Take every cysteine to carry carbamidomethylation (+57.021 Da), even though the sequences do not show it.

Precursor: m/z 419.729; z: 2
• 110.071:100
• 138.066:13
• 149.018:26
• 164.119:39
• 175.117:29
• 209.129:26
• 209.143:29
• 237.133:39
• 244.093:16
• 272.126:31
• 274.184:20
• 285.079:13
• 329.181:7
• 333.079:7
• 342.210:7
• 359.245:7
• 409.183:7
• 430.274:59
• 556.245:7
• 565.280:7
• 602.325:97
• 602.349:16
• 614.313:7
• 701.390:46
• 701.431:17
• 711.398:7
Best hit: HVGDAIAR - very high, 99%
Intensity explained: 64%
Backbone bonds with an ion: 5 of 7
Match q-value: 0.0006
Observed mass: 837.443 Da
Order taken from the database: G3-D4, I6-A7
Ion assignments:
110.071 immonium H
602.325 y_6
430.274 y_4
701.390 y_7
237.133 b_2
175.117 y_1
209.143 a_2
244.093 internal GDA
359.245 y_3
342.210 y_3-NH3
409.183 b_4

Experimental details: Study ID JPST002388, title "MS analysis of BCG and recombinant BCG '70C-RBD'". Recorded for this sample: organism: Mycobacterium bovis BCG; medium: Sauton medium; extract: SDS-PAGE gel band, in-gel trypsin digest. The peptides result from digestion with trypsin. Measurements were performed with TripleTOF 5600 as the instrument.